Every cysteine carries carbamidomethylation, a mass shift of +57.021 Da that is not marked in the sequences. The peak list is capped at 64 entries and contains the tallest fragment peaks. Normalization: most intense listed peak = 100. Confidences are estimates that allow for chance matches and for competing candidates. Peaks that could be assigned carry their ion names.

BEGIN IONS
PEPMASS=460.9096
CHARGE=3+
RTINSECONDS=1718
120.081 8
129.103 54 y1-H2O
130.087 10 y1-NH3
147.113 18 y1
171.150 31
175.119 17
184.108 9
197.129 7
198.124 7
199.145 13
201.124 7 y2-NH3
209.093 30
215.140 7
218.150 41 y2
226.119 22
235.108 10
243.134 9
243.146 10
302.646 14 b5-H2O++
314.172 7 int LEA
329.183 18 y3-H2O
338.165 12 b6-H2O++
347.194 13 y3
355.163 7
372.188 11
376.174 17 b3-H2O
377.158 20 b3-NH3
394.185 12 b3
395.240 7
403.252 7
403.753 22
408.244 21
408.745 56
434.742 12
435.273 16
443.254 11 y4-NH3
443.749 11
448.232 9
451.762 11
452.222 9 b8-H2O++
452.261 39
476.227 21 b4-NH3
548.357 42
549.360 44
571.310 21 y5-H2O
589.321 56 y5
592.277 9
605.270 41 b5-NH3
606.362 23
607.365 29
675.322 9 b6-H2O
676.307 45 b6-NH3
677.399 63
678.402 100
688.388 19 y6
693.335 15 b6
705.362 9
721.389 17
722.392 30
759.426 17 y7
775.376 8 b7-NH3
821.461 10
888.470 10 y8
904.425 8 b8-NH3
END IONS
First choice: QQHVEAVELEAK (0.99)
Chemical formula: C59H97N17O21
Monoisotopic mass: 1379.7045 Da
Precursor mass error: +1.8 ppm
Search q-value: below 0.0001
Further peaks fit a co-eluting peptide: NKEIFLR, 2+, precursor 460.27. Ions: y1 175.119, b2 243.146, b3 372.188, y3 435.273, y4 548.357, y5 677.399

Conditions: Taxon: Cricetulus griseus. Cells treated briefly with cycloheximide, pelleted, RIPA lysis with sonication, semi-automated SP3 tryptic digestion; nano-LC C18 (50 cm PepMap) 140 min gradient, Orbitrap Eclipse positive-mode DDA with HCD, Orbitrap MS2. Experimental condition: strain: CHO-K1GS (non-antibody producing); material: cell pellet; medium: CD FortiCHO with 4 mM L-glutamine; treatment: cycloheximide before harvest; dose: 100 µg/ml for 5 min; time: 96 h (exponential phase). Proteins were digested with trypsin. The spectra come from Orbitrap Eclipse, and fragmentation was by HCD.